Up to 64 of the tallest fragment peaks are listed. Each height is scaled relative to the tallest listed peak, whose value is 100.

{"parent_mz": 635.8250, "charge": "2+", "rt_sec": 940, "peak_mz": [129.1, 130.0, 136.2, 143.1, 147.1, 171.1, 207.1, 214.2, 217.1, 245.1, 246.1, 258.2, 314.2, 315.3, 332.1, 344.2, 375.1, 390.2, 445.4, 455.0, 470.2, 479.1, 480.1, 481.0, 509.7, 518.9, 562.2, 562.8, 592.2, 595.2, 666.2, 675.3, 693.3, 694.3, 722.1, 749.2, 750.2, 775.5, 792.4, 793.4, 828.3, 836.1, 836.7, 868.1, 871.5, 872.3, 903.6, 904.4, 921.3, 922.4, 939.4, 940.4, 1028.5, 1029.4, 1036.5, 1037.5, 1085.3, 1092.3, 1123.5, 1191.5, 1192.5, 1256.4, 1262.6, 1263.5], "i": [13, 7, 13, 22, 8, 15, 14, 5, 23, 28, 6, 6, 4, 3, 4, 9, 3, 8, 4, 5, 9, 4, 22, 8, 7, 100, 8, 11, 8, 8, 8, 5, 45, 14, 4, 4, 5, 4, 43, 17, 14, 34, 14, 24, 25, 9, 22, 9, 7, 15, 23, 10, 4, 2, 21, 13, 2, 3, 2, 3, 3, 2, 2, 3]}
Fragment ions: y1 147.1 | y3 390.2 | y5 592.2 | y6 693.3 | y7 792.4 | y8 939.4 | y8²⁺ 470.2 | y9 1036.5 | y9²⁺ 518.9 | y10 1123.5 | y10²⁺ 562.2 | b3 332.1 | b4 479.1 | y1-H2O 129.1 | y6-H2O 675.3 | y8-NH3 922.4 | b3-H2O 314.2 | a2 207.1 | y2-NH3 or b2-H2O 217.1 | y6 M+1 694.3 | y7 M+1 793.4 | y8 M+1 940.4
Match: FSPFVTSDRSK [very strong]
Modifications: none; Elemental formula: C57H87N15O18; Theoretical neutral mass: 1269.6354 Da; Precursor mass error: +0.1 ppm; Intensity explained: 50%; Bond coverage: 8 of 10; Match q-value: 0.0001; Order taken from the database: S7-D8, R9-S10

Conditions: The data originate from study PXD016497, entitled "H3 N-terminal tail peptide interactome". Sample species: Xenopus laevis. Sample details: material: egg extract; extract: biotinylated H3.3 N-terminal tail peptide pull-down, streptavidin beads. Protein cleavage by trypsin. Fragmentation by HCD; spectra measured on Orbitrap Fusion. Fragment m/z values are accurate only to about 0.5.